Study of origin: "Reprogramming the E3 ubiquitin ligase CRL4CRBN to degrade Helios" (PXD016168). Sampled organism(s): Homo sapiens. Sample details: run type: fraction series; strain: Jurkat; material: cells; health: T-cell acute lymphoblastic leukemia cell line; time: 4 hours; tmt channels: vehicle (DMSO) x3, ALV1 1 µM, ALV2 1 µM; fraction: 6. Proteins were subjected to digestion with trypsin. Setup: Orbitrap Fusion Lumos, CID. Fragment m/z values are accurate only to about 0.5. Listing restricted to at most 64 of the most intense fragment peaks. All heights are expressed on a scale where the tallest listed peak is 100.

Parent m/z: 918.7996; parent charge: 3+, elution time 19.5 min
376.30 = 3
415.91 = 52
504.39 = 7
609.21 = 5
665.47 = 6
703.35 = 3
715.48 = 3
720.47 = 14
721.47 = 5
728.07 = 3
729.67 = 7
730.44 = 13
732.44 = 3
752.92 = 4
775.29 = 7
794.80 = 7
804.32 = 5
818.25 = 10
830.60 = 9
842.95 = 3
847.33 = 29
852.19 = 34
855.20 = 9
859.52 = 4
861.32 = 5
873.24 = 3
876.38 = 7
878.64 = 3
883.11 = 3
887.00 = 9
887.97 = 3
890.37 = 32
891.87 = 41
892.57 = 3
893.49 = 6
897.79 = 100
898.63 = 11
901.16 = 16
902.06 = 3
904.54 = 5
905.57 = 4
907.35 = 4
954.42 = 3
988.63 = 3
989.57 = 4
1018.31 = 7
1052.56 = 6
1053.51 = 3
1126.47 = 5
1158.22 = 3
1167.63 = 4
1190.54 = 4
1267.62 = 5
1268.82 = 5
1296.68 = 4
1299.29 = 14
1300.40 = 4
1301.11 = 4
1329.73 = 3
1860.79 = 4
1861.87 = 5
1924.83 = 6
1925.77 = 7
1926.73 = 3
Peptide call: [TMT6plex]-QK[TMT6plex]N[Deamidated]SGQNLEEDM[Oxidation]GQSEQK[TMT6plex]
Certainty: 75%
Alternative assignments: [TMT6plex]-QK[TMT6plex]NSGQN[Deamidated]LEEDM[Oxidation]GQSEQK[TMT6plex] (confidence 15%); [TMT6plex]-QK[TMT6plex]NSGQ[Deamidated]NLEEDM[Oxidation]GQSEQK[TMT6plex] (confidence 5%)
These differ only in where the modification sits.
From protein: GrpE protein homolog 1, mitochondrial (GRPEL1, Q9HAV7); Residues: 33-50
Peak identities for the leading candidate:
376.30 = 3 [y1]
415.91 = 52 [b3^2]
504.39 = 7 [y2]
609.21 = 5 [?]
665.47 = 6 [b8^2]
703.35 = 3 [y4-NH3]
715.48 = 3 [b2]
720.47 = 14 [y4]
721.47 = 5 [y4+i]
728.07 = 3 [?]
729.67 = 7 [?]
730.44 = 13 [?]
732.44 = 3 [?]
752.92 = 4 [?]
775.29 = 7 [?]
794.80 = 7 [?]
804.32 = 5 [?]
818.25 = 10 [y12-H2O^2 or y12-NH3^2]
830.60 = 9 [b3]
842.95 = 3 [?]
847.33 = 29 [?]
852.19 = 34 [b11^2]
855.20 = 9 [?]
859.52 = 4 [?]
861.32 = 5 [?]
873.24 = 3 [?]
876.38 = 7 [?]
878.64 = 3 [?]
883.11 = 3 [?]
887.00 = 9 [?]
887.97 = 3 [?]
890.37 = 32 [?]
891.87 = 41 [?]
892.57 = 3 [?]
893.49 = 6 [?]
897.79 = 100 [?]
898.63 = 11 [?]
901.16 = 16 [?]
902.06 = 3 [?]
904.54 = 5 [?]
905.57 = 4 [?]
907.35 = 4 [?]
954.42 = 3 [?]
988.63 = 3 [?]
989.57 = 4 [?]
1018.31 = 7 [b14^2]
1052.56 = 6 [y7]
1053.51 = 3 [y7+i]
1126.47 = 5 [?]
1158.22 = 3 [?]
1167.63 = 4 [y8]
1190.54 = 4 [?]
1267.62 = 5 [?]
1268.82 = 5 [?]
1296.68 = 4 [y9]
1299.29 = 14 [?]
1300.40 = 4 [?]
1301.11 = 4 [?]
1329.73 = 3 [b8]
1860.79 = 4 [?]
1861.87 = 5 [?]
1924.83 = 6 [y15]
1925.77 = 7 [y15+i]
1926.73 = 3 [?]